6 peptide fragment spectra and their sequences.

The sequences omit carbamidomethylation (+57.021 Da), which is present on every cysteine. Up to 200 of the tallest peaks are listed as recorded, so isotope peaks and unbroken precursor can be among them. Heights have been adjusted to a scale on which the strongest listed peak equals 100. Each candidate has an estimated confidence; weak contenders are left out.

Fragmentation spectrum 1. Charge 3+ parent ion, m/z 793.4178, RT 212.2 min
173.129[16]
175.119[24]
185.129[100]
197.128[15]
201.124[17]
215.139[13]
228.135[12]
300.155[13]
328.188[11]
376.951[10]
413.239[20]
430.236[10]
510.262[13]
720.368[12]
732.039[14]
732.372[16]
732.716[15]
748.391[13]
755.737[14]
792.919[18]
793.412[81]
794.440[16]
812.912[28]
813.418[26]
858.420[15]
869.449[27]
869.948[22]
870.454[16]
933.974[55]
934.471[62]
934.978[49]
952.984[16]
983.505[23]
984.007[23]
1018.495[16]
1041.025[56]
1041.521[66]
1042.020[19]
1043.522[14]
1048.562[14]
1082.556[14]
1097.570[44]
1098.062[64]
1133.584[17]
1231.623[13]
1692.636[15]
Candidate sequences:
1. LALDVEIATYRKLLEGEECR	90%
Intensity explained: 63%
What each peak is:
175.119  y1
812.912  y13++
869.449  y14++
933.974  y15++
983.505  y16++
1041.025  y17++
1097.570  y18++
185.129  b2
413.239  b4
300.155  ALD internal
328.188  LDV internal
813.418  y13++ 13C
869.948  y14++ 13C
870.454  y14++ 13C2
934.471  y15++ 13C
934.978  y15++ 13C2
984.007  y16++ 13C
1041.521  y17++ 13C
1042.020  y17++ 13C2
1098.062  y18++ 13C

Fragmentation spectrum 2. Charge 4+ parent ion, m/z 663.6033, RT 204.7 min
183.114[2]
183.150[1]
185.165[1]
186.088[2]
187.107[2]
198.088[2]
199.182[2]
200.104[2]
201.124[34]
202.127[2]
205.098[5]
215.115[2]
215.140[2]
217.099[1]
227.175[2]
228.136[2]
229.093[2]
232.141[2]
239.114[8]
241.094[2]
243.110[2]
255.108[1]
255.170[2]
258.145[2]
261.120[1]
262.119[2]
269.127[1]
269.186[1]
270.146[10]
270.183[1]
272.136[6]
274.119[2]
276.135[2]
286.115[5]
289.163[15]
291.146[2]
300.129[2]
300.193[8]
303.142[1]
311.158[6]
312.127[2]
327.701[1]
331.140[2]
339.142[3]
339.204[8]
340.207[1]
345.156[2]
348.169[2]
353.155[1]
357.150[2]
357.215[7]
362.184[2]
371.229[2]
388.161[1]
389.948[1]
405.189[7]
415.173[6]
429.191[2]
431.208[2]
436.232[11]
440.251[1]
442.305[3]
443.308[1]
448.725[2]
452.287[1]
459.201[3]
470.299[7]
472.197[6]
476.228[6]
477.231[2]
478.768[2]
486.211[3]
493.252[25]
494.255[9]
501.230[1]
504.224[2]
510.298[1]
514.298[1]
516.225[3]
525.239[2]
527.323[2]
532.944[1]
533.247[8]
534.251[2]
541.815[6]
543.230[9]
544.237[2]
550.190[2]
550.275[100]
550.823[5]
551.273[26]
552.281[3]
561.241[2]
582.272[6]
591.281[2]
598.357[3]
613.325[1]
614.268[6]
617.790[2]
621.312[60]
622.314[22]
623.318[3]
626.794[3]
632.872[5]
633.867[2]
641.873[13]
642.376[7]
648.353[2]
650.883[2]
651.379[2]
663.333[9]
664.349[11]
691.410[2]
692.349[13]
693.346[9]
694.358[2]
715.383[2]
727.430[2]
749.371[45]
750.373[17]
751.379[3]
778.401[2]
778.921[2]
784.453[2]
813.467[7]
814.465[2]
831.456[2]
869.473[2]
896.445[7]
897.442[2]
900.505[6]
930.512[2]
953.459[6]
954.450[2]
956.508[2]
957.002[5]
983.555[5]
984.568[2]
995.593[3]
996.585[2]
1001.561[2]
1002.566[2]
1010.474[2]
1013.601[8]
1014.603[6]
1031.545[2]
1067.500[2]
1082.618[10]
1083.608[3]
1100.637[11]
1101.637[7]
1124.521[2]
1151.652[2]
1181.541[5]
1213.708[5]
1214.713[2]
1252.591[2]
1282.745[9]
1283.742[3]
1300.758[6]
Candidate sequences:
1. SLVGLGGTKSISISVAGGGGGFGAAGGFGGR	99%
Intensity explained: 76%
Species: Homo sapiens
What each peak is:
232.141  y2
289.163  y3
436.232  y4
493.252  y5
550.275  y6
621.312  y7
311.158  y7++
692.349  y8
749.371  y9
896.445  y10
448.725  y10++
953.459  y11
1010.474  y12
1067.500  y13
1124.521  y14
1181.541  y15
591.281  y15++
1252.591  y16
626.794  y16++
201.124  b2
300.193  b3
357.215  b4
470.299  b5
527.323  b6
813.467  b9
900.505  b10
1013.601  b11
1100.637  b12
550.823  b12++
1213.708  b13
1300.758  b14
650.883  b14++
215.115  y2-NH3
272.136  y3-NH3
476.228  y5-NH3
533.247  y6-NH3
183.114  b2-H2O
339.204  b4-H2O
452.287  b5-H2O
995.593  b11-H2O
1082.618  b12-H2O
1083.608  b12-NH3
541.815  b12-H2O++
598.357  b13-H2O++
1282.745  b14-H2O
641.873  b14-H2O++
691.410  b15-H2O++
727.430  b16-NH3++
784.453  b18-NH3++
869.473  b21-H2O++
442.305  a5
186.088  AGG internal
187.107  SV internal
200.104  GAA internal
205.098  GF internal
228.136  GLG internal
229.093  GGGG internal
243.110  AGGG internal
258.145  SVA internal
262.119  GGF internal
270.183  LVG internal
276.135  FGA internal
371.229  ISVA internal
202.127  b2 13C
340.207  b4-H2O 13C
443.308  a5 13C
477.231  y5-NH3 13C
494.255  y5 13C
534.251  y6-NH3 13C
551.273  y6 13C
552.281  y6 13C2
622.314  y7 13C
623.318  y7 13C2
642.376  b14-H2O++ 13C
651.379  b14++ 13C
693.346  y8 13C
750.373  y9 13C
751.379  y9 13C2
814.465  b9 13C
897.442  y10 13C
1014.603  b11 13C
1101.637  b12 13C
1214.713  b13 13C
1283.742  b14-H2O 13C

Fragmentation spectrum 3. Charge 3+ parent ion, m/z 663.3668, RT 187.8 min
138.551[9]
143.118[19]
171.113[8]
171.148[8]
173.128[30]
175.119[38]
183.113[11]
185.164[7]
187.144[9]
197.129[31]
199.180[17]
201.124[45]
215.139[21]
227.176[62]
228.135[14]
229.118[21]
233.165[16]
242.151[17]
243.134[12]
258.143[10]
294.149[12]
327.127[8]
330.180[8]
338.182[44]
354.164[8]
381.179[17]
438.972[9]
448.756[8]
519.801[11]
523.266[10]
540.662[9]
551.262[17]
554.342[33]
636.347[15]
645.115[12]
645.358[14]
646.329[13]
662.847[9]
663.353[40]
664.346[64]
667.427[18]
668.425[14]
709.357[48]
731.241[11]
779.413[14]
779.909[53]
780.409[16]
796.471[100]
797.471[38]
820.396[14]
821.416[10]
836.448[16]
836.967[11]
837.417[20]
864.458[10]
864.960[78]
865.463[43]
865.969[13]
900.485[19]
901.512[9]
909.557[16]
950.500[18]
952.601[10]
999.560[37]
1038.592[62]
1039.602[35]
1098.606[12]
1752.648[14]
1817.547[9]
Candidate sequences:
1. RVLQGLEIELQSQLSM[Oxidation]K	99%
Intensity explained: 31%
Species: Homo sapiens
What each peak is:
294.149  y2
381.179  y3
709.357  y6
837.417  y7
950.500  y8
554.342  b5
667.427  b6
796.471  b7
909.557  b8
1038.592  b9
519.801  b9++
645.358  y6-CH4SO
820.396  y7-NH3
668.425  b6 13C
797.471  b7 13C
1039.602  b9 13C

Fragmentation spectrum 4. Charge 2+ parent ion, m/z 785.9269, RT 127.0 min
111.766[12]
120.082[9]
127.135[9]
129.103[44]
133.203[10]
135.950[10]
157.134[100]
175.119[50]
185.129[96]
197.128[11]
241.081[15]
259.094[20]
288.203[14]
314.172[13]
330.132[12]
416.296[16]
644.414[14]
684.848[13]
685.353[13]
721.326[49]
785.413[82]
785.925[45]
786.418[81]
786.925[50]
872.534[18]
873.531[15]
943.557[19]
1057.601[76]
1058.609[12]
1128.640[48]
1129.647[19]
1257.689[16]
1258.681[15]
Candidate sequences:
1. ALEEANADLEVKIR	99%
Intensity explained: 57%
What each peak is:
175.119  y1
288.203  y2
416.296  y3
644.414  y5
943.557  y8
1057.601  y9
1128.640  y10
1257.689  y11
185.129  b2
314.172  b3
157.134  a2
785.925  p++
241.081  EE-H2O internal
259.094  EE internal
330.132  EEA internal
1058.609  y9 13C
1129.647  y10 13C

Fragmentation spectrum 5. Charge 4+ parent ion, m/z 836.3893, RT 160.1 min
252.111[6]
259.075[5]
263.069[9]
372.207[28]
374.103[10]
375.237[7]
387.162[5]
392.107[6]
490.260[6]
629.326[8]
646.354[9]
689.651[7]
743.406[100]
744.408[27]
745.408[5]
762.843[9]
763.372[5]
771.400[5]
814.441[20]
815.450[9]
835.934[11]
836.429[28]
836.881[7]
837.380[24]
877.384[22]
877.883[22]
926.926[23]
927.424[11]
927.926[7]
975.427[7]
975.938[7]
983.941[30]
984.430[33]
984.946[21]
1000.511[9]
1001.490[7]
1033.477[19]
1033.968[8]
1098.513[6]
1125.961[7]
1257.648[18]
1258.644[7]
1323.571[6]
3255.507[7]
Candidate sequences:
1. NHEEEM[Oxidation]LALRGQTGGDVNVEM[Oxidation]DAAPGVDLSR	90%
Intensity explained: 48%
Species: Homo sapiens
What each peak is:
375.237  y3
490.260  y4
646.354  y6
743.406  y7
372.207  y7++
814.441  y8
1000.511  y10
252.111  b2
763.372  b13++
984.430  b18++
689.651  b19+++
1098.513  b20++
629.326  y6-NH3
975.427  b18-H2O++
263.069  M[Oxidation]D internal
744.408  y7 13C
745.408  y7 13C2
815.450  y8 13C

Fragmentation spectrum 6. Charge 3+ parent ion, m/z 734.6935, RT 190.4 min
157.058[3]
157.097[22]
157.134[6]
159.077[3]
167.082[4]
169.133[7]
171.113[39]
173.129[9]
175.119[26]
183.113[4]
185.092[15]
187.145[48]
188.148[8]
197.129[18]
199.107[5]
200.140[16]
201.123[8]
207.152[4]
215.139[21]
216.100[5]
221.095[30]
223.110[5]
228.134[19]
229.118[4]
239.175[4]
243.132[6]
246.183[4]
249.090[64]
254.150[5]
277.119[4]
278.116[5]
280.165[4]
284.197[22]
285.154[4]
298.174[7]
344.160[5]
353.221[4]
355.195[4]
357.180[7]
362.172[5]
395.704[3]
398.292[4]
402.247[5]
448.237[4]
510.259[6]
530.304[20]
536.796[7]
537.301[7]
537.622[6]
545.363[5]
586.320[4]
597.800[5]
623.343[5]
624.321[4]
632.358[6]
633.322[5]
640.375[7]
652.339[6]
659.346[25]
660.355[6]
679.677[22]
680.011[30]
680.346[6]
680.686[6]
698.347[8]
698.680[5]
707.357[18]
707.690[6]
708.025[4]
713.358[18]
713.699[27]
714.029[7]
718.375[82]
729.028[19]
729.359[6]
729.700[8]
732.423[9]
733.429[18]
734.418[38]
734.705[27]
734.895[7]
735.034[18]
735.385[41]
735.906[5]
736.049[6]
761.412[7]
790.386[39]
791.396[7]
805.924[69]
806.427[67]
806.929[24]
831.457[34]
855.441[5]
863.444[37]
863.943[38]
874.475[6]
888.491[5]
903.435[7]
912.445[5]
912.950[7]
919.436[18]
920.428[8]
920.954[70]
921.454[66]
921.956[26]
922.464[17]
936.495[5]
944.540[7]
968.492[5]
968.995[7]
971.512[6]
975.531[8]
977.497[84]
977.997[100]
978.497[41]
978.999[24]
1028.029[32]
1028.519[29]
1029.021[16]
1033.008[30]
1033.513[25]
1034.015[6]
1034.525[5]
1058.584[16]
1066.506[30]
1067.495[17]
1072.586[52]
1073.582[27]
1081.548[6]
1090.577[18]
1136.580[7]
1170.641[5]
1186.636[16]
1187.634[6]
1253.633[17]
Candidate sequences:
1. M[Oxidation]TLDDFRIKFEMEQNLR	99%
Intensity explained: 59%
Species: Homo sapiens
What each peak is:
175.119  y1
402.247  y3
530.304  y4
659.346  y5
790.386  y6
919.436  y7
1066.506  y8
597.800  y9++
805.924  y12++
863.444  y13++
920.954  y14++
977.497  y15++
1028.029  y16++
249.090  b2
362.172  b3
1136.580  b9
912.445  y14-NH3++
968.492  y15-H2O++
968.995  y15-NH3++
185.092  b2-CH4SO
298.174  b3-CH4SO
344.160  b3-H2O
1072.586  b9-CH4SO
633.322  b10-H2O++
221.095  a2
713.358  p-CH4SO+++
729.028  p-NH3+++
187.145  TL-CO internal
197.129  TL-H2O internal
200.140  NL-CO internal
201.123  LD-CO internal
215.139  TL internal
228.134  NL internal
229.118  LD internal
277.119  FE internal
188.148  TL-CO internal 13C
660.355  y5 13C
713.699  p-CH4SO+++ 13C
714.029  p-CH4SO+++ 13C2
729.359  p-NH3+++ 13C
729.700  p-NH3+++ 13C2
791.396  y6 13C
806.427  y12++ 13C
806.929  y12++ 13C2
863.943  y13++ 13C
912.950  y14-NH3++ 13C
921.454  y14++ 13C
921.956  y14++ 13C2
922.464  y14++ 13C3
977.997  y15++ 13C
978.497  y15++ 13C2
978.999  y15++ 13C3
1073.582  b9-CH4SO 13C

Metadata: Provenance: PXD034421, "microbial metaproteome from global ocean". The sample was prepared from Escherichia coli. Seawater filtered to >0.8, 0.2-0.8 and <0.2 µm fractions; urea/thiourea lysis, bead-beating, FASP trypsin digestion, C18 desalting; 90 min nanoLC gradient, Q Exactive, DDA. Proteins were digested with trypsin. Acquired on Q Exactive.